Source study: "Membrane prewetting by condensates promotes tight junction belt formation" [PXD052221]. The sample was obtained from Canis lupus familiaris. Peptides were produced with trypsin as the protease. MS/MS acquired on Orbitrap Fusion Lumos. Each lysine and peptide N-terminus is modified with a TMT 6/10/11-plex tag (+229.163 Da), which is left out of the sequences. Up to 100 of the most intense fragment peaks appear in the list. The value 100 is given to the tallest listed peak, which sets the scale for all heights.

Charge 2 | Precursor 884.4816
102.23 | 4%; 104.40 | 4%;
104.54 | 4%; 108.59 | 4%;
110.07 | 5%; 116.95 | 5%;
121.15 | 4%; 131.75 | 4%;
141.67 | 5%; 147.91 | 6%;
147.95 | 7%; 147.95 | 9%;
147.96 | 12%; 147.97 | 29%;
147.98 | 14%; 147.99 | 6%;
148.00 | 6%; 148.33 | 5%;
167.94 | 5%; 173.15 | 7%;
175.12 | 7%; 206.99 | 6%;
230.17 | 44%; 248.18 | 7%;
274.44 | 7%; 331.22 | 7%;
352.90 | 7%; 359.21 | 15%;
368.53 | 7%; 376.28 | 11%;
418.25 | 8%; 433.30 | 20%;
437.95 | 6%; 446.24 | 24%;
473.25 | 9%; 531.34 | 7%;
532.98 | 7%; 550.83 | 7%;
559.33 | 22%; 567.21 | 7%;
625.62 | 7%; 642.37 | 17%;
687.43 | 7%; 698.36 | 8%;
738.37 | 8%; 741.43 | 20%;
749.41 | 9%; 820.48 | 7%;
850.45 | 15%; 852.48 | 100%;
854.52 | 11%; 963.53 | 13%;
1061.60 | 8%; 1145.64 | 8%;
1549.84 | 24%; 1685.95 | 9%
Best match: ESLM[Oxidation]VLNSSEGK
Posterior probability: 99%
Theoretical neutral mass: 1766.9490 Da; Error: -0.2 ppm; Matched intensity: 52%; Cleavages seen: 7 of 11; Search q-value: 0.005; Protein: Nesprin-2 (SYNE2, A0A8C0PFU1); Protein positions: 2063-2074
Fragment matches:
230.17 tag ion
331.22 a1
359.21 b1
376.28 y1
418.25 a2
433.30 y2
446.24 b2
531.34 a3
559.33 b3
642.37 b4-64
741.43 b5-64
850.45 y6
852.48 parent-64(2+)
854.52 b6-64
963.53 y7
1145.64 y9-64